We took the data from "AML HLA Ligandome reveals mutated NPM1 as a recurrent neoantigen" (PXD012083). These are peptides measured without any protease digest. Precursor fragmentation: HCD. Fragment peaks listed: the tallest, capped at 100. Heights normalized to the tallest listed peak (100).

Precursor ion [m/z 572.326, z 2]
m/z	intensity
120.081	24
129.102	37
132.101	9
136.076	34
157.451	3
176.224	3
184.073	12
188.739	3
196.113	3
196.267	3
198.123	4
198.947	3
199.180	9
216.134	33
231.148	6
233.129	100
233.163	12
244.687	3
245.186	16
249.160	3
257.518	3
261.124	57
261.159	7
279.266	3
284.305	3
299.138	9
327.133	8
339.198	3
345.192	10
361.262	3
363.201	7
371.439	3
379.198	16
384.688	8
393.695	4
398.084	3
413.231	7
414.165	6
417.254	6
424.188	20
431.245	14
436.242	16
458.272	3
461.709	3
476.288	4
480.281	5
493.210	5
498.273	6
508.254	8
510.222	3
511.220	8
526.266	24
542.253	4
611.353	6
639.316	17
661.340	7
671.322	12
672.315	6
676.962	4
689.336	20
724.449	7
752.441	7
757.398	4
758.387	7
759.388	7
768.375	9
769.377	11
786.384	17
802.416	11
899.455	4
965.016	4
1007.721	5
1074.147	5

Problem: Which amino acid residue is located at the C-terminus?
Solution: Leucine or isoleucine, L/I.

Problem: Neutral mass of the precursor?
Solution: 1142.637 Da [(m/z − 1.00728) × 2].

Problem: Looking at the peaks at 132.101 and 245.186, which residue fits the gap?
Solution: Between the peaks lies a gap of 113.085, matching leucine or isoleucine (L/I), for which the residue mass is 113.084.

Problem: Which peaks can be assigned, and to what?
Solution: a2 233.129 | b2 261.124 | immonium Y 136.076 | int SK 216.134 | immonium F 120.081 | int YSKF 526.266 | b3 424.188 | b6 786.384 | b5 639.316 | y2 245.186 | int YSK 379.198 | int FI-CO 233.163 | int SKF-H2O 345.192 | b6-H2O 768.375 | int YY-CO 299.138 | y1 132.101 | int YY 327.133 | b6-H2O^2 384.688 | b4 511.220 | int FI 261.159 | int SKF 363.201 | a6 758.387 | int YYS 414.165 | b4-H2O 493.210 | int SKFI 476.288 | int SK-H2O 198.123 | b6^2 393.695

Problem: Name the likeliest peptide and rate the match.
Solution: PYYSKFILI (0.99)

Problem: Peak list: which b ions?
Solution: b2, b3, b4, b5 and b6.